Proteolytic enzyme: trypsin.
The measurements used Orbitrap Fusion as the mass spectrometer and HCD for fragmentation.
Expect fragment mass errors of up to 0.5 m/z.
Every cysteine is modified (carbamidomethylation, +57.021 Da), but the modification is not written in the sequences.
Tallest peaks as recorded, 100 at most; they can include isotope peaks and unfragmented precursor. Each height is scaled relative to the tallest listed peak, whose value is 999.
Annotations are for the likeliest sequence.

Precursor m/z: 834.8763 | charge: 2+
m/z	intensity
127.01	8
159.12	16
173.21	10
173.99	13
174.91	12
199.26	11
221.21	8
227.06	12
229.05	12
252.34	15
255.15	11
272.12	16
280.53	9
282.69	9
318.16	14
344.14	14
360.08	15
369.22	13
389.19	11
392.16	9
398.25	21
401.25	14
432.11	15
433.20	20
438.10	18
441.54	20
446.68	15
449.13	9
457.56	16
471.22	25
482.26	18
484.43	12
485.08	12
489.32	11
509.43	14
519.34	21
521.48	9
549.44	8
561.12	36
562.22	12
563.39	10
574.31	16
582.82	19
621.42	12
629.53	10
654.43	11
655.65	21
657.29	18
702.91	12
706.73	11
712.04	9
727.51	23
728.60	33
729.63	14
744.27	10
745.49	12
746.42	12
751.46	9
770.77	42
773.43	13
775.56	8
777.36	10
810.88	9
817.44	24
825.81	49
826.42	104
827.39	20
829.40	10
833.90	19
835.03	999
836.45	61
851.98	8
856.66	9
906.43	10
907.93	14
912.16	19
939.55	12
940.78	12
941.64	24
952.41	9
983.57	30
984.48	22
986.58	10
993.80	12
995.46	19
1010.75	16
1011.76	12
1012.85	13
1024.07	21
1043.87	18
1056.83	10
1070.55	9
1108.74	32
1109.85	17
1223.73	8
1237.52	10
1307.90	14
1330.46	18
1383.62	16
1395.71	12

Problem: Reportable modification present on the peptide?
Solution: Negative.

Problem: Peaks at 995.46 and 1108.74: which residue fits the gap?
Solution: The gap is 113.28, which matches leucine or isoleucine (L/I), residue mass 113.08.

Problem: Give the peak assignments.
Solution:
- immonium W, 159.12
- y6^2+, 398.25
- y3, 432.11
- y4, 519.34
- b4, 561.12
- b4 isotope, 562.22
- b5-NH3, 657.29
- b6, 745.49
- y12^2+, 770.77
- precursor-H2O^2+, 825.81
- y8, 995.46
- y9, 1108.74
- y9 isotope, 1109.85
- y10, 1223.73
- b10, 1237.52
- y11, 1383.62

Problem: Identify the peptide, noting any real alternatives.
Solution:
#1 ERCDLAEFESWAR: 0.99

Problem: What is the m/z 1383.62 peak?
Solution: The peak at m/z 1383.62 is the ion y11, which here means the last 11 residues (CDLAEFESWAR), charge 1+.

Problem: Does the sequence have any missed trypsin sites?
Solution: The chain stayed uncut after R2, which makes 1.